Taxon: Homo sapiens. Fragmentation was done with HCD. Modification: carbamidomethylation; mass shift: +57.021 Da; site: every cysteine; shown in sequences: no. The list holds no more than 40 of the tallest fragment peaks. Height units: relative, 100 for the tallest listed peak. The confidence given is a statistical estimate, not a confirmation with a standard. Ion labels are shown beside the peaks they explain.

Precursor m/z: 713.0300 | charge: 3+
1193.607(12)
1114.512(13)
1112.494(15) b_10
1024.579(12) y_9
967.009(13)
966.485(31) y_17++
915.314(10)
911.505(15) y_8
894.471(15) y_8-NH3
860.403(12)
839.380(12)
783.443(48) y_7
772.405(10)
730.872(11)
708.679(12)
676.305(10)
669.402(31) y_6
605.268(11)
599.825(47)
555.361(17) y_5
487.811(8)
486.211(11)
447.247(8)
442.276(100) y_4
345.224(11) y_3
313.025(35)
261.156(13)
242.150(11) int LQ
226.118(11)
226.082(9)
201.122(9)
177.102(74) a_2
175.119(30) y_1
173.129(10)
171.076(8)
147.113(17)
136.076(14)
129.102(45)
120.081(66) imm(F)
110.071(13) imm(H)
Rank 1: GFDDEANHLLLQNNLPAVR as its M+1 isotope
Confidence in the match: strong, 90%
Elemental formula: C93H146N28O30 | Calculated monoisotopic mass: 2135.0760 Da | Species: Homo sapiens | Residues the ladder does not order: G1-F2, D3-L10, A17-V18